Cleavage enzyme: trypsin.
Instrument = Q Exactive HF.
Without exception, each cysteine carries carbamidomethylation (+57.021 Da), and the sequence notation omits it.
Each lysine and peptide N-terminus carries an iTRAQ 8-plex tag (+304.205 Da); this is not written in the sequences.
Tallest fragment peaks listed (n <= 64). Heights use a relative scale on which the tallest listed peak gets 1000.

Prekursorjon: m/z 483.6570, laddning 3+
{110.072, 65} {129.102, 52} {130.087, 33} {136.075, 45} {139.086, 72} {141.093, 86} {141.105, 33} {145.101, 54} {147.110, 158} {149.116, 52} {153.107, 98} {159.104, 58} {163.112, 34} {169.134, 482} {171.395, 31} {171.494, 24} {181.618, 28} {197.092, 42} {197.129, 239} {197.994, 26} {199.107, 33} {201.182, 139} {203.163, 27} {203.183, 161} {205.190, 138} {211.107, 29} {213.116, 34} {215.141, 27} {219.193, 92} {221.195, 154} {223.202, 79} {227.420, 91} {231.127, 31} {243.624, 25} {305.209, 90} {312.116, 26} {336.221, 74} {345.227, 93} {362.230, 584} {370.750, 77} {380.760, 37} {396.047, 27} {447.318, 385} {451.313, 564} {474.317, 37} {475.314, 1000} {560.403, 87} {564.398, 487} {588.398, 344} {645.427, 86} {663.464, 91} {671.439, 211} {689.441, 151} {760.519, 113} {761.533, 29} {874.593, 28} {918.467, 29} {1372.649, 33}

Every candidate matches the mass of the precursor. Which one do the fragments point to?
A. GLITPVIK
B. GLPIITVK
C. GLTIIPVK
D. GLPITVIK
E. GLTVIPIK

Chosen: A (GLITPVIK).

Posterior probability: 0.99
Peak annotations: y1 at 451.313; y2 at 564.398; y3 at 663.464; y4 at 760.519; y4^2 at 380.760; b1 at 362.230; b2 at 475.314; b3 at 588.398; b4 at 689.441; b4-H2O at 671.439; a2 at 447.318; a3 at 560.403; internal PV-CO at 169.134; internal PV at 197.129; internal TP at 199.107; tag ion at 305.209